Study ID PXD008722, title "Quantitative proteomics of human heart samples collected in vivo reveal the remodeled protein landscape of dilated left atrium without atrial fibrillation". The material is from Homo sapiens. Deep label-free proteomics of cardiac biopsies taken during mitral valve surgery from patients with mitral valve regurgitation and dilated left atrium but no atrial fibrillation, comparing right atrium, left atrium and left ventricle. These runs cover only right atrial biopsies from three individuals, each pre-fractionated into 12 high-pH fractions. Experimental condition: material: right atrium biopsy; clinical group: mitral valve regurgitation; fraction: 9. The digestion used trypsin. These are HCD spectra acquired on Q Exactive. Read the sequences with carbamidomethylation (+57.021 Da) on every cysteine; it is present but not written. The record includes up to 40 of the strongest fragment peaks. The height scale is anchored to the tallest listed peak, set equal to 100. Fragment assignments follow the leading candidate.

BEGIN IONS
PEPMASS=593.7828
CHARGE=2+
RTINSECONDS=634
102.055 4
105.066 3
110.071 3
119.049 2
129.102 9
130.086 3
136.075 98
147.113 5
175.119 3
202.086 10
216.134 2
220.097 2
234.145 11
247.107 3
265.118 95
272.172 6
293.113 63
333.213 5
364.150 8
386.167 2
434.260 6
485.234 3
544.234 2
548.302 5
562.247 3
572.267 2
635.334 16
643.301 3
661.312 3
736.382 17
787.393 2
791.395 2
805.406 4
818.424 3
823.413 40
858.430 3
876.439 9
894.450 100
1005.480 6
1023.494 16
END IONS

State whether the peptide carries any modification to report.
Yes, it is modified: deamidation on Q2.

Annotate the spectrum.
147.113 y1 +K, 234.145 y2 +S, 333.213 y3 +V, 434.260 y4 +T, 548.302 y5 +N, 635.334 y6 +S, 736.382 y7 +T, 823.413 y8 +S, 894.450 y9 +A, 1023.494 y10 +Q[Deamidated], 293.113 b2 +YQ[Deamidated], 364.150 b3 +A, 129.102 y1-H2O, 130.086 y1-NH3, 216.134 y2-H2O, 805.406 y8-H2O, 876.439 y9-H2O, 1005.480 y10-H2O, 265.118 a2, 136.075 imm(Y)

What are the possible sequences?
#1 YQ[Deamidated]ASTSNTVSK (confidence 0.99)

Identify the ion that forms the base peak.
It is y9 at m/z 894.450: the last 9 residues (ASTSNTVSK), charge 1+.

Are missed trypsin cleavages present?
Count: 0.